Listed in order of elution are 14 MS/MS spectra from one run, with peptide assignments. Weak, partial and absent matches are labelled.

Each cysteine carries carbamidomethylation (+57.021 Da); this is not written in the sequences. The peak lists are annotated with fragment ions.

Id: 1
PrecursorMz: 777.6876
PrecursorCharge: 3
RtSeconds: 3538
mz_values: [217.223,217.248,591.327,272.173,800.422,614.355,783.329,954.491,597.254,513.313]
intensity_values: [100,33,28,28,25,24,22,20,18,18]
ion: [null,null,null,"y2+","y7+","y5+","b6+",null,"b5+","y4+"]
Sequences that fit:
* HLGCEWLGQTSDM[Oxidation]GETIQPR (0.90)
Elemental formula: C97H151N29O34S2 | Mass error: -0.4 ppm | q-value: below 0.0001 | Protein: Aminoacyltransferase (IGS65_004440, A0AAX1K6G2) | Order not fixed by the main ion series: H1-E5, L7-M13, G14-E15, I17-Q18, P19-R20

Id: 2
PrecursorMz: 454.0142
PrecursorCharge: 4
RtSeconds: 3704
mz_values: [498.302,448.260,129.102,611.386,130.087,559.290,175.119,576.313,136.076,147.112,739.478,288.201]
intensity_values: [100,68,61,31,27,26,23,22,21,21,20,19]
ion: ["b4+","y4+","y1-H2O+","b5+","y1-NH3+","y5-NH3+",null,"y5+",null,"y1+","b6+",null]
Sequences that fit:
* RLLDIKPSSNLQGMIK (0.90)
Elemental formula: C79H141N23O23S | Mass error: -0.8 ppm | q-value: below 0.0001 | Order not fixed by the main ion series: R1-D4, P7-L11, G13-I15

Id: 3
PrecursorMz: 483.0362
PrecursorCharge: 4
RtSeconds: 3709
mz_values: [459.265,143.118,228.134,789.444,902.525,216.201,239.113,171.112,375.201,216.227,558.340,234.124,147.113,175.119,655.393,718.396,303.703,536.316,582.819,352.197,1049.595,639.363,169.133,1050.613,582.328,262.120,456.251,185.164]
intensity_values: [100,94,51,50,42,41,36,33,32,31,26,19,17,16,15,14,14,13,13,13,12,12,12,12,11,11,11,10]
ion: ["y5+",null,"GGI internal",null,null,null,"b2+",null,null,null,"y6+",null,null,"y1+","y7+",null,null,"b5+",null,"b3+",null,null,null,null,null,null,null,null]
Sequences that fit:
* THLLAIKGPLETPVGGGIR (0.90)
Elemental formula: C87H149N25O24 | Mass error: -2.6 ppm | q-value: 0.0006 | Protein: Isocitrate dehydrogenase [NADP] (icd, Q59940) | Order not fixed by the main ion series: T1-H2, L4-A5, I6-T12, G15-I18

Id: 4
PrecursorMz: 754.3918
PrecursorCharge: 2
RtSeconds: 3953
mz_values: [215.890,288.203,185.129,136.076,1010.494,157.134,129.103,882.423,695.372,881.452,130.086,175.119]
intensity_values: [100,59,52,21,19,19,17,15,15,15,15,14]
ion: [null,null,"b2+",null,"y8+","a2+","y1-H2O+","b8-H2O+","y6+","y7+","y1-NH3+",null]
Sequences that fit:
* LAAELEWSKDFAK (0.90)
Elemental formula: C70H106N16O21 | Mass error: -1.9 ppm | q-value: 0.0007 | Protein: Phosphoribosylamine--glycine ligase (purD, A0AAX1K244) | Order not fixed by the main ion series: L1-A2, A3-L5, S8-K13

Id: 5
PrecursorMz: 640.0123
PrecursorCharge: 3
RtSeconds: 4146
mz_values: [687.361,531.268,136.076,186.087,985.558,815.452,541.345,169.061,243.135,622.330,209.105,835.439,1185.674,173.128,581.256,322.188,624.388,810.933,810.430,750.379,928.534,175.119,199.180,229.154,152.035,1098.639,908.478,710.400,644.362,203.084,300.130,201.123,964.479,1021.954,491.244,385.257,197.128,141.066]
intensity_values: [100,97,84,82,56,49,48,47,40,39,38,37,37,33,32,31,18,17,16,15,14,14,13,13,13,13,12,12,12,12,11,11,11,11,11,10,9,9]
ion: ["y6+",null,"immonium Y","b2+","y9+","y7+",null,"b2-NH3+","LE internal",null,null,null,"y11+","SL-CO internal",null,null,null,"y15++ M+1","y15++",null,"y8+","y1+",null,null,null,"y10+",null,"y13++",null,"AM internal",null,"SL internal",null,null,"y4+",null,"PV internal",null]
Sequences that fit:
* GQLEAAYSLGIKPVNAMR (0.99)
Elemental formula: C84H140N24O25S | Mass error: +0.4 ppm | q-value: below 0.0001 | Protein: Amino acid ABC transporter permease (IGS65_005120, A0AAX1K187) | Order not fixed by the main ion series: G1-Q2, E4-A5, A6-Y7, P13-V14, N15-M17

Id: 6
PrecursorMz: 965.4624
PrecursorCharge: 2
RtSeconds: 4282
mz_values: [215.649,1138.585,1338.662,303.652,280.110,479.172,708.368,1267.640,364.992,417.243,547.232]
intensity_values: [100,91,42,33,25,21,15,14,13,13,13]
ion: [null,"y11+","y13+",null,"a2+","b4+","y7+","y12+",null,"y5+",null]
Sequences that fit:
* CFNGIAEPVYAYQGGGVK (0.90)
Elemental formula: C87H128N22O26S | Mass error: +0.6 ppm | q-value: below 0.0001 | Protein: asparaginase (IGS65_009295, A0AAX1K279) | Order not fixed by the main ion series: C1-G4, P8-A11, Y12-Q13, G14-K18

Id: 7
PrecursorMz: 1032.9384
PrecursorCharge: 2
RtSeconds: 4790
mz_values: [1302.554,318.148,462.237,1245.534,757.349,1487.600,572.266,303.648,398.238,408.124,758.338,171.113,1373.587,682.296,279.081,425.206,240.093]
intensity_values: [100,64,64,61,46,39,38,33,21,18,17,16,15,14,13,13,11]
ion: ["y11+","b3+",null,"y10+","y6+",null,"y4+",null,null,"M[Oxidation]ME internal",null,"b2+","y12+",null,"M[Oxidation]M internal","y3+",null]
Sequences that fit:
* GIM[Oxidation]MENAGPDFEGQFYDK (0.85)
* anything else (0.15)
Elemental formula: C90H129N21O31S2 | Mass error: +0.9 ppm | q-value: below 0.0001 | Protein: Isoleucine--tRNA ligase (ileS, Q8DVD3) | Order not fixed by the main ion series: G1-I2, M4-N6, P9-E12, G13-Q14, Y16-K18

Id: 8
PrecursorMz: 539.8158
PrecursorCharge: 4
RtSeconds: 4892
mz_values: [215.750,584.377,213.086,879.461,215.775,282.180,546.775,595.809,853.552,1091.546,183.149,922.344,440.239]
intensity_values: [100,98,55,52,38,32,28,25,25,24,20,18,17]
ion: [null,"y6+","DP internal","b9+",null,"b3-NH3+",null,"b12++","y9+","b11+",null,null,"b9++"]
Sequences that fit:
* KIGHGGTLDPDVIGVLPIAVGK (0.60)
* anything else (0.40)

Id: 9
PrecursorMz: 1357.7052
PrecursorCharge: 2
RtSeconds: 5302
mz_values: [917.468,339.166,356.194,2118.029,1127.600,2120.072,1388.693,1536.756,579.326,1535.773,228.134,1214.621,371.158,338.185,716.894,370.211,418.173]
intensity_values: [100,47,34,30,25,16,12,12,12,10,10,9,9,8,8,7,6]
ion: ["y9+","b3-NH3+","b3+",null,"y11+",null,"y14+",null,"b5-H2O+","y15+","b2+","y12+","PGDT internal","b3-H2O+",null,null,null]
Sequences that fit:
* QVQLQPGDTVIFSSSPIPGNTTSVNK (0.90)
Elemental formula: C118H192N32O41 | Mass error: +1.3 ppm | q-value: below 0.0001 | Protein: Ribonuclease J (rnj, A0AAX1K145) | Order not fixed by the main ion series: Q1-V2, L4-I11, P16-I17, P18-K26

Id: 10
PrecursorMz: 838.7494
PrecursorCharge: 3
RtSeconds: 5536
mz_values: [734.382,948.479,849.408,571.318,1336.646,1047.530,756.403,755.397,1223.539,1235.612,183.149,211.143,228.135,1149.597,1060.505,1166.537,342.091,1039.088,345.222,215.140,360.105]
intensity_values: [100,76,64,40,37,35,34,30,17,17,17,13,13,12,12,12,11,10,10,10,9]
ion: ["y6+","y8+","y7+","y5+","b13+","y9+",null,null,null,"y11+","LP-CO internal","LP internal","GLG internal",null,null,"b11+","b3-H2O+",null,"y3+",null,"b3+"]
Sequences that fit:
* EDDLPRPSAQGLGMVVDYPEGLR (0.90)
Elemental formula: C108H172N30O37S | Mass error: +1.7 ppm | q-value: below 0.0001 | Protein: Phosphoglucosamine mutase (glmM, Q8DTC6) | Order not fixed by the main ion series: E1-D3, L4-G11, P19-E20, G21-R23

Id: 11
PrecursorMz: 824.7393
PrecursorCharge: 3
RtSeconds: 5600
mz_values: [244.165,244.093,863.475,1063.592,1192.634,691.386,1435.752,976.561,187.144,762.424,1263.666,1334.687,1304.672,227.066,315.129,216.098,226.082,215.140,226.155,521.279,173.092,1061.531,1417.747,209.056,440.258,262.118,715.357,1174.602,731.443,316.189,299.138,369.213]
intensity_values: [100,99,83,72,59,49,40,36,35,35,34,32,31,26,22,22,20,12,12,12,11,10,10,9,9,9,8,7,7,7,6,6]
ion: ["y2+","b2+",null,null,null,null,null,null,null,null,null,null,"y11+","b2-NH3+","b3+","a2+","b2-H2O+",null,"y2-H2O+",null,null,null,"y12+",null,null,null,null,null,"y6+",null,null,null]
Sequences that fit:
* DQATNTYFNISDNKEINFLPK (0.90)
Elemental formula: C110H166N28O37 | Mass error: -0.3 ppm | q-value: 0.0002 | Protein: Glucosyltransferase-I (gtfB, P08987) | Order not fixed by the main ion series: D1-Q2, T4-N9, S11-E15, I16-L19, P20-K21
Probable second peptide in the scan: TITAAESLTAGLFQAR (2+, m/z 825.45): b2+ 215.14, y4+ 521.28, y6+ 691.39, y7+ 762.42, y8+ 863.48, y10+ 1063.59, y11+ 1192.63, y12+ 1263.67, y14+ 1435.75

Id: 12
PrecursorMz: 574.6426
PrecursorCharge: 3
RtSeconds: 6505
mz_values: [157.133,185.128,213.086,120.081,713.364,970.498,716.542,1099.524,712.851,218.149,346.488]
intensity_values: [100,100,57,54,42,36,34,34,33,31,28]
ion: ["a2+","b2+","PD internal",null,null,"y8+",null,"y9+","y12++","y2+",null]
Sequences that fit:
* LALPDIEHLMLEEAK (0.90)
Elemental formula: C77H128N18O24S | Mass error: -0.6 ppm | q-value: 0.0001 | Protein: Gfo/Idh/MocA family oxidoreductase (IGS65_001655, A0AAX1K433) | Order not fixed by the main ion series: L1-A2, P4-I6, H8-E13, A14-K15

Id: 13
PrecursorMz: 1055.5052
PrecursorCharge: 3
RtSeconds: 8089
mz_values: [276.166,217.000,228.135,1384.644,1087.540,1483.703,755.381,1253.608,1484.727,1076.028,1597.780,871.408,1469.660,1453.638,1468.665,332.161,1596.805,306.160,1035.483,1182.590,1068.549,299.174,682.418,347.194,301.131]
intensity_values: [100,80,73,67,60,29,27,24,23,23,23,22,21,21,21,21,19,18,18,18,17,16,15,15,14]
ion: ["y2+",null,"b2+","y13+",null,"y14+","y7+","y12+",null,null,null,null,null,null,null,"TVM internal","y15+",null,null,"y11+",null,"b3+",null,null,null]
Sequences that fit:
* VQADYTGM[Oxidation]LGTVMNALVMADALQHAGVDTR (0.50)
* VQADYTGMLGTVM[Oxidation]NALVMADALQHAGVDTR (0.40)
Localization is not certain.
Protein: Uridylate kinase (pyrH, Q8DSY1)

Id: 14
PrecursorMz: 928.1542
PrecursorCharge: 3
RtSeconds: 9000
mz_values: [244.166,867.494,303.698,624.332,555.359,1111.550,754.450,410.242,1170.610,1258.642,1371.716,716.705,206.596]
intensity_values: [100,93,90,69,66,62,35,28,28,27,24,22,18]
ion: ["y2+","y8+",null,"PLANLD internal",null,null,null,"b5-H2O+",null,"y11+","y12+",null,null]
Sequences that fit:
* VSLAGVMIDESPVLLFDEPLANLDPK (0.60)
* anything else (0.40)

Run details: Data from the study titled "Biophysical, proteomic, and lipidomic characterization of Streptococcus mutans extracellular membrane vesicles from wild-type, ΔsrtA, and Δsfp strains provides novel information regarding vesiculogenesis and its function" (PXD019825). The sample was sourced from Streptococcus mutans serotype C. Conditions of this sample: material: cytoplasmic membrane; medium: Terleckyj defined medium; genotype: sfp deletion. Proteins were subjected to digestion with trypsin. Recorded on Q Exactive HF.